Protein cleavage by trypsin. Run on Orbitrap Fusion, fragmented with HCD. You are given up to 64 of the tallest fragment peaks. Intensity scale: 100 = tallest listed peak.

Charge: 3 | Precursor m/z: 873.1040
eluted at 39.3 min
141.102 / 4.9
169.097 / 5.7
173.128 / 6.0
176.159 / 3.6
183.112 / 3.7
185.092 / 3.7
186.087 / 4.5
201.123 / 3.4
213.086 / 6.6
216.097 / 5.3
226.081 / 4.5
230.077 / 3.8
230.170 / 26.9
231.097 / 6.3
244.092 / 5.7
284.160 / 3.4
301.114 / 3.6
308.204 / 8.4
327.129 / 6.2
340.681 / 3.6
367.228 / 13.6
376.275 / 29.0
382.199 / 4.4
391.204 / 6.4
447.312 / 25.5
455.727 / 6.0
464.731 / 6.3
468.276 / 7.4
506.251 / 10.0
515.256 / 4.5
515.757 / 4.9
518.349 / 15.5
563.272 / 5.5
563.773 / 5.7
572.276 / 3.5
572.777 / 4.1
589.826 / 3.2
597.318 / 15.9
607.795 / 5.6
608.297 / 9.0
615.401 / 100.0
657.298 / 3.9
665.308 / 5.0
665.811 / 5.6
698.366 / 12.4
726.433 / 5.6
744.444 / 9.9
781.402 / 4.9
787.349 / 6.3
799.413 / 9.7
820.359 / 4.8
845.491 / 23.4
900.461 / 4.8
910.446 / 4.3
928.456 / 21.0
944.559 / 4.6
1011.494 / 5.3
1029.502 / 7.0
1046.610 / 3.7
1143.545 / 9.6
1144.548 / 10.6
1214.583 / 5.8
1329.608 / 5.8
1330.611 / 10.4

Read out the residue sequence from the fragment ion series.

Since the precursor at m/z 873.1040 has charge 3+, its neutral mass is 2616.290 Da.

The y series goes from the C-terminus, and its starting value is water plus a proton (19.018):
y1 376.275: +357.257 = K(+229.16)
y2 447.312: +71.037 = A
y3 518.349: +71.037 = A
y4 615.401: +97.052 = P
y5 744.444: +129.043 = E
y6 845.491: +101.047 = T
y7 944.559: +99.068 = V
From the final y ion to the full peptide (MH+): 1672.74 = an unread stretch

b fragments, read from the N-terminus, starting with one proton (1.007):
b1 367.228: +366.221 = H with the terminal +229.16
b2 468.276: +101.048 = T
b3 597.318: +129.042 = E
b4 698.366: +101.048 = T
b5 799.413: +101.047 = T
b6 928.456: +129.043 = E
b7 1029.502: +101.046 = T
b8 1143.545: +114.043 = N
b9 1214.583: +71.038 = A
b10 1329.608: +115.025 = D

Given the precursor mass, the b ion at 1329.608 and the y ion at 944.559 break bonds that are 344.14 apart: an unread stretch

Sequence with mass gaps: [TMT6plex]-HTETTETNAD(344.14 Da)VTEPAAK[TMT6plex].

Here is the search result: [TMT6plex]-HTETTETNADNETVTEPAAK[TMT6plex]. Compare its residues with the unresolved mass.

NET accounts for the 344.14 gap (calc. 344.133).
Its calculated mass is 2616.292 Da, and the precursor gives 2616.290.

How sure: 99%
Identified fragments: 376.275 y1, 447.312 y2, 518.349 y3, 615.401 y4, 308.204 y4++, 744.444 y5, 845.491 y6, 944.559 y7, 367.228 b1, 468.276 b2, 597.318 b3, 698.366 b4, 799.413 b5, 928.456 b6, 464.731 b6++, 1029.502 b7, 515.256 b7++, 1143.545 b8, 572.276 b8++, 1214.583 b9, 607.795 b9++, 1329.608 b10, 665.308 b10++, 726.433 y5-H2O, 340.681 b4-H2O++, 781.402 b5-H2O, 391.204 b5-H2O++, 910.446 b6-H2O, 455.727 b6-H2O++, 1011.494 b7-H2O, 506.251 b7-H2O++, 563.272 b8-H2O++, 900.461 a6, 141.102 internal PA-CO, 169.097 internal PA, 173.128 internal TV-CO, 183.112 internal TV-H2O, 186.087 internal NA, 201.123 internal TV, 213.086 internal TE-H2O, 216.097 internal TN, 226.081 internal NE-H2O, 230.077 internal DN, 231.097 internal TE, 244.092 internal NE, 301.114 internal NAD, 230.170 intact tag, 515.757 b7++ M+1, 563.773 b8-H2O++ M+1, 572.777 b8++ M+1, 665.811 b10++ M+1, 1144.548 b8 M+1